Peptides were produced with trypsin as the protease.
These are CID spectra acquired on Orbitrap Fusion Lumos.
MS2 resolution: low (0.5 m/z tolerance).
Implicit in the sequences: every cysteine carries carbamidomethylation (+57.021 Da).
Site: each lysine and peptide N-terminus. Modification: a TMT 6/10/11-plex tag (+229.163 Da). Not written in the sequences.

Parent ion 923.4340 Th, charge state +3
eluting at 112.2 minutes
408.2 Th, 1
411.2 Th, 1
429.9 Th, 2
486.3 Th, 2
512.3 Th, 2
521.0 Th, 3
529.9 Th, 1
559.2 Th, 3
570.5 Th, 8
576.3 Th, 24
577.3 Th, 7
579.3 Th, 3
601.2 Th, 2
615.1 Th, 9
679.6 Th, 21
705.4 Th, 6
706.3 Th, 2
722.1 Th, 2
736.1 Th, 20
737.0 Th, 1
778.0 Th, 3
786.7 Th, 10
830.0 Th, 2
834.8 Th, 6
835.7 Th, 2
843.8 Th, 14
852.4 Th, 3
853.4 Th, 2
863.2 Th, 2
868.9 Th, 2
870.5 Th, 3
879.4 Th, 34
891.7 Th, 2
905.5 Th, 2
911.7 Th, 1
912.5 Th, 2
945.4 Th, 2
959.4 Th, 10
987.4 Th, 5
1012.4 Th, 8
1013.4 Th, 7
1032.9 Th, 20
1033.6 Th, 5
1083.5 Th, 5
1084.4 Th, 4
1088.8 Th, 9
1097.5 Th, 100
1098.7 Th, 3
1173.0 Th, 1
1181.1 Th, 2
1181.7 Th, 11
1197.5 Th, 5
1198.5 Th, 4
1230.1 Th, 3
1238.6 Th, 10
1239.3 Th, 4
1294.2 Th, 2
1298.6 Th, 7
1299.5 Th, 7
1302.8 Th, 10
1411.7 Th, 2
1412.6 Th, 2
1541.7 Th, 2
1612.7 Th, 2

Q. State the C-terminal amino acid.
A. The residue is methionine (M).

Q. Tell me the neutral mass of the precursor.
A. That works out to 2767.280 Da: (m/z − 1.00728) × 3.

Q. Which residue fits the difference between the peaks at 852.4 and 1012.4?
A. Observed 160.0, residue mass 160.0, matched to cysteine (C) with carbamidomethylation.

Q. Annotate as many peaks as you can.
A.
408.2,y3
576.3,y5
705.4,y6
852.4,y7
1012.4,y8
1083.5,y9
1197.5,y10
1298.6,y11
1411.7,y12
429.9,b5²⁺
579.3,b8²⁺
615.1,b9²⁺
679.6,b10²⁺
736.1,b11²⁺
786.7,b12²⁺
843.8,b13²⁺
879.4,b14²⁺
959.4,b15²⁺
1032.9,b16²⁺
1097.5,b17²⁺
1181.1,b19²⁺
1238.6,b20²⁺
559.2,y5-NH3
577.3,y5+i
706.3,y6+i
853.4,y7+i
1084.4,y9+i
1198.5,y10+i
1299.5,y11+i
1412.6,y12+i

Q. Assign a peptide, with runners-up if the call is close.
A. AYHEQLSVAEITNACFEPANQM[Oxidation]
How sure: 99%
Alternatives: n/a

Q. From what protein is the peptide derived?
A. Tubulin alpha-1A chain (TUBA1A, Q71U36), residues 281 to 302; number of other genes with the same peptide: 4.

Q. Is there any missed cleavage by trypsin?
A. No.

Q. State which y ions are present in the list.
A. y3, y5, y6, y7, y8, y9, y10, y11 and y12.

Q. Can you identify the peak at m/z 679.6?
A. What appears at m/z 679.6 is b10²⁺, namely the first 10 residues (AYHEQLSVAE), charge 2+.